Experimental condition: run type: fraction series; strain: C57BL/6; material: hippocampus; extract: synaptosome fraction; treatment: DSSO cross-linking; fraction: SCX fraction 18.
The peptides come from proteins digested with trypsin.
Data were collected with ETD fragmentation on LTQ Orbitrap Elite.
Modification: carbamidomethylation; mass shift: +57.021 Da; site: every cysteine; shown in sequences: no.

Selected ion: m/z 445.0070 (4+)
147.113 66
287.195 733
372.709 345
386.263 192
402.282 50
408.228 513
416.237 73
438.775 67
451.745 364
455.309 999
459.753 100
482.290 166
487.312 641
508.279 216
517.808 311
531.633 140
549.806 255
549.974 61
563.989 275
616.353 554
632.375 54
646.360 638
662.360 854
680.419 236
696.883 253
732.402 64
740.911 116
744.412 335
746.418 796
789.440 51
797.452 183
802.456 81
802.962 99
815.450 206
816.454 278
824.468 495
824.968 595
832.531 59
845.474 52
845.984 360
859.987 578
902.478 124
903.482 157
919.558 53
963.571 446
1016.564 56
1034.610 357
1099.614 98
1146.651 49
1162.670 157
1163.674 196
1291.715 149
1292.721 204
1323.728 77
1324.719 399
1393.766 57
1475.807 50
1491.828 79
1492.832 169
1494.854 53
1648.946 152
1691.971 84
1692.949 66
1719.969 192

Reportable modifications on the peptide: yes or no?
No, there is none to report.

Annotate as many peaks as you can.
y1 +K: 147.113
y3 +VR: 402.282
y5 +ET: 632.375
z2 +RK: 287.195
z3 +V: 386.263
z4 +T: 487.312
z5 +E: 616.353
z6 +Q: 744.412
z6^2: 372.709
z7 +A: 815.450
z7^2: 408.228
z8 +S: 902.478
z8^2: 451.745
z10^2 +VP: 549.806
z12^2 +QP: 662.360
z15^2 +LPR: 845.474
z15^3: 563.989
c4: 455.309
c6 +QP: 680.419
c8^2 +VP: 438.775
c9 +S: 963.571
c9^2: 482.290
c10 +A: 1034.610
c10^2: 517.808
c11 +Q: 1162.670
c12 +E: 1291.715
c12^2: 646.360
c13^2 +T: 696.883
c14 +V: 1491.828
c14^2: 746.418
c15^2 +R: 824.468
z7+H: 816.454
z10+H: 1099.614
z12+H: 1324.719
c15^2 13C: 824.968
c11 13C: 1163.674
c12 13C: 1292.721

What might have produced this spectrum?
ALPRQPVPSAQETVRK 0.99

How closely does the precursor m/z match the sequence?
From the calculated m/z, 445.0074, an error of -1.0 ppm follows.

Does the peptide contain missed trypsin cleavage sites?
Missed after R4 and R15; count 2.